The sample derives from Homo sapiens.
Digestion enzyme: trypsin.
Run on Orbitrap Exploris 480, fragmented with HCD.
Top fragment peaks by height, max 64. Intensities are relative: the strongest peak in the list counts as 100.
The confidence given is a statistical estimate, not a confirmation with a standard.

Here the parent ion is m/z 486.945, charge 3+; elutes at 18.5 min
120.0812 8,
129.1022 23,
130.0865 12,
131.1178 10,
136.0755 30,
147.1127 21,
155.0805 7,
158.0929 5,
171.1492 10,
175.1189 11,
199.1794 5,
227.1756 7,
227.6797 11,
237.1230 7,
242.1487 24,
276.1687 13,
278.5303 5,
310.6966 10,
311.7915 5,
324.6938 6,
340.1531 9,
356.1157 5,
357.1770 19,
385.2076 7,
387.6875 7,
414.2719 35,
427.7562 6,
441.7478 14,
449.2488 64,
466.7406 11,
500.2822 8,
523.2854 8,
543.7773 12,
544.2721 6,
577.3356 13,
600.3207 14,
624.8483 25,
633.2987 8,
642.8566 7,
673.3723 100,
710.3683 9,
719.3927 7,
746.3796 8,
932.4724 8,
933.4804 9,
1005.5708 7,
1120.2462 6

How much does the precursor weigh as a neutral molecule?
Taking the proton mass 1.00728 off the m/z and then multiplying by 3 gives 1457.813 Da.

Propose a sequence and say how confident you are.
LPSRPPPHYPGIK [0.99]

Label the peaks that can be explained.
y(1)-H2O 129.1022 | y(1)-NH3 130.0865 | Y immonium 136.0755 | y(1) 147.1127 | int(PG) 155.0805 | b(5) 2+ 276.1687 | b(6) 2+ 324.6938 | y(4) 414.2719 | b(8) 2+ 441.7478 | y(12) 3+ 449.2488 | b(9) 2+ 523.2854 | y(5) 577.3356 | b(11) 2+ 600.3207 | y(11) 2+ 624.8483 | y(12) 2+ 673.3723